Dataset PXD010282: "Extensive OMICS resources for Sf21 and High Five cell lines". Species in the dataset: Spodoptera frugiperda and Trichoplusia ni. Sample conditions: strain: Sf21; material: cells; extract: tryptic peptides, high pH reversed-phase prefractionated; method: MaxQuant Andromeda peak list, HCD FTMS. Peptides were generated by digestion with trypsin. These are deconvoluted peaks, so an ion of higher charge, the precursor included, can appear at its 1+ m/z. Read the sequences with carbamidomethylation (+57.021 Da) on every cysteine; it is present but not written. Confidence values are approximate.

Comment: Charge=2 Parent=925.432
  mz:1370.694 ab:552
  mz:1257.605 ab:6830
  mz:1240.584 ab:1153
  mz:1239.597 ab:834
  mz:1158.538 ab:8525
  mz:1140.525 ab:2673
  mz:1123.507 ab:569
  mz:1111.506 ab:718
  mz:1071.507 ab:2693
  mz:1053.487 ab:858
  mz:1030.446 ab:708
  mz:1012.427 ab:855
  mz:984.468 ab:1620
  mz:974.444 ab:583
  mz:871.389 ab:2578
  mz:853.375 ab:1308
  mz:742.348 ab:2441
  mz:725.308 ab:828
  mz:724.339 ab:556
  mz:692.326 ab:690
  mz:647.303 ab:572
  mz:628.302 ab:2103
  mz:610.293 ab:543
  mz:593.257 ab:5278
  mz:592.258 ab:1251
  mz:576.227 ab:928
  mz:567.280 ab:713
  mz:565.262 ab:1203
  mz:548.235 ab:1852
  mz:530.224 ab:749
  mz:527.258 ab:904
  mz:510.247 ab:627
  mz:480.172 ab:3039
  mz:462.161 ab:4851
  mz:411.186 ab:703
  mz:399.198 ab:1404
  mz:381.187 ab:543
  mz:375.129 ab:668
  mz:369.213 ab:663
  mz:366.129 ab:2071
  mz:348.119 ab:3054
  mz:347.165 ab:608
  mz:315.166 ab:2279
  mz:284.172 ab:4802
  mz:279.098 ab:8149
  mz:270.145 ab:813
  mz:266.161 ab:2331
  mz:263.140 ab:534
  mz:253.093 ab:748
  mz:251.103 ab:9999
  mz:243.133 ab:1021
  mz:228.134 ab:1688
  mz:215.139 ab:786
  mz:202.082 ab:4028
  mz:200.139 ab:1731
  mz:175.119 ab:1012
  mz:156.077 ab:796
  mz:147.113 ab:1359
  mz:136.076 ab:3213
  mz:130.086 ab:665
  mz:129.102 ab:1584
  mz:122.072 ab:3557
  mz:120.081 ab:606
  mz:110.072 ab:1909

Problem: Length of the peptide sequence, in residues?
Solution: It contains 16 residues.

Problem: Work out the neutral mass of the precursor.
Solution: By the relation M = (m/z − 1.00728) × 2, M is 1848.849 Da.

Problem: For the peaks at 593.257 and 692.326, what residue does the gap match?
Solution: The match is valine (V): gap 99.069, residue mass 99.068.

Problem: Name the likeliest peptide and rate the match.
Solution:
#1 DYSNIVSSIENTQDHK (0.99)

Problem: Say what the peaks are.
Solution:
| m/z | ion |
|---|---|
| 110.072 | immonium H |
| 129.102 | y1-H2O |
| 130.086 | y1-NH3 |
| 136.076 | immonium Y |
| 147.113 | y1 |
| 200.139 | internal NI-CO |
| 202.082 | internal SN |
| 215.139 | internal IE-CO |
| 228.134 | internal NI |
| 243.133 | internal IE |
| 251.103 | a2 |
| 253.093 | internal DH |
| 266.161 | y2-H2O |
| 279.098 | b2 |
| 284.172 | y2 |
| 315.166 | internal SNI |
| 348.119 | b3-H2O |
| 366.129 | b3 |
| 381.187 | y3-H2O |
| 399.198 | y3 |
| 462.161 | b4-H2O |
| 480.172 | b4 |
| 527.258 | y4 |
| 565.262 | a5 |
| 576.227 | b5-NH3 |
| 593.257 | b5 |
| 610.293 | y5-H2O |
| 628.302 | y5 |
| 692.326 | b6 |
| 724.339 | y6-H2O |
| 742.348 | y6 |
| 853.375 | y7-H2O |
| 871.389 | y7 |
| 984.468 | y8 |
| 1053.487 | y9-H2O |
| 1071.507 | y9 |
| 1140.525 | y10-H2O |
| 1158.538 | y10 |
| 1239.597 | y11-H2O |
| 1240.584 | y11-NH3 |
| 1257.605 | y11 |
| 1370.694 | y12 |

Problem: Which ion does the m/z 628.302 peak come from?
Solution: Peak at m/z 628.302, assigned y5: the last 5 residues (TQDHK), charge 1+.

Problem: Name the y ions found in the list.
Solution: y1, y2, y3, y4, y5, y6, y7, y8, y9, y10, y11 and y12.

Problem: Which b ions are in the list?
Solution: b2, b3, b4, b5 and b6.